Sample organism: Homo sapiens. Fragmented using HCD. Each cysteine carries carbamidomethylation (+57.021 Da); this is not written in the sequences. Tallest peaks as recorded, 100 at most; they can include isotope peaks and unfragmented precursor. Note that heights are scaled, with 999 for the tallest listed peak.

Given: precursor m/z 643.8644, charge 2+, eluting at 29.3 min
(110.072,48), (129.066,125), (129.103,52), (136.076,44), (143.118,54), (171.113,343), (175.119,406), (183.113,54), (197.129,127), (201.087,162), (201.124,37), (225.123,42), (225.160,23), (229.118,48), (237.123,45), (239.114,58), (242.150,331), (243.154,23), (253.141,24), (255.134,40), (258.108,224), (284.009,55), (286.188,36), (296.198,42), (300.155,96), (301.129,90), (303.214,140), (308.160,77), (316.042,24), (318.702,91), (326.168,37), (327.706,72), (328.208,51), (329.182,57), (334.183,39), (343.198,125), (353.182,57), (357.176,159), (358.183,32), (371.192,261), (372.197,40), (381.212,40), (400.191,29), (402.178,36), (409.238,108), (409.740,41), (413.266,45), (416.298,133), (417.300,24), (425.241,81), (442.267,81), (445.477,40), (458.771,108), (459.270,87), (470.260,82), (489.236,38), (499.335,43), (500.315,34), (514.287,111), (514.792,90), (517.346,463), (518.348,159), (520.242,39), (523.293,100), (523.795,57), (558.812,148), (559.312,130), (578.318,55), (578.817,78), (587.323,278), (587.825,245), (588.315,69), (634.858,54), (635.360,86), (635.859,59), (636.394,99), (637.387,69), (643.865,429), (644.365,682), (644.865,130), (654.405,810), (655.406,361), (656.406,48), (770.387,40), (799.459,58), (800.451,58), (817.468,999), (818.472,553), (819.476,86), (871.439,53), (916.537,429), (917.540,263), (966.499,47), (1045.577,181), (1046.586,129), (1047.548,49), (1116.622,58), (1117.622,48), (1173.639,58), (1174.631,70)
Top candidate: LGAEVYHTLKGV (strong)
Modifications: none
Molecular formula: C59H95N15O17
Calculated monoisotopic mass: 1285.7030 Da
Precursor mass error: +8.7 ppm
Cleavages seen: 8 of 11
Protein match: Gamma-enolase (ENO2, P09104)
Order not shown by the fragments: L9-V12
Assigned peaks: immonium H at 110.072, int. GA at 129.066, immonium Y at 136.076, a2 at 143.118, b2 at 171.113, int. AE at 201.087, int. EV-CO at 201.124, int. EV at 229.118, b3 at 242.150, b3 iso1 at 243.154, y6-H2O 2+ at 318.702, y6 2+ at 327.706, y6 2+ iso1 at 328.208, b4-H2O at 353.182, b4 at 371.192, b4 iso1 at 372.197, y7 2+ at 409.238, y7 2+ iso1 at 409.740, y4 at 416.298, y4 iso1 at 417.300, y8 2+ at 458.771, y8 2+ iso1 at 459.270, b5 at 470.260, y5-H2O at 499.335, y5-NH3 at 500.315, y9-H2O 2+ at 514.287, y9-H2O 2+ iso1 at 514.792, y5 at 517.346, y5 iso1 at 518.348, y9 2+ at 523.293, y9 2+ iso1 at 523.795, y10 2+ at 558.812, y10 2+ iso1 at 559.312, y11-H2O 2+ at 578.318, y11-NH3 2+ at 578.817, y11 2+ at 587.323, y11 2+ iso1 at 587.825, precursor-H2O 2+ at 634.858, precursor-NH3 2+ at 635.360, precursor-NH3 2+ iso1 at 635.859, y6-H2O at 636.394, precursor 2+ at 643.865, y6 at 654.405, y6 iso1 at 655.406, y6 iso2 at 656.406, b7 at 770.387, y7-H2O at 799.459, y7-NH3 at 800.451, y7 at 817.468, y7 iso1 at 818.472, y7 iso2 at 819.476, b8 at 871.439, y8 at 916.537, y8 iso1 at 917.540, b9-H2O at 966.499, y9 at 1045.577, y9 iso1 at 1046.586, y10 at 1116.622, y10 iso1 at 1117.622, y11 at 1173.639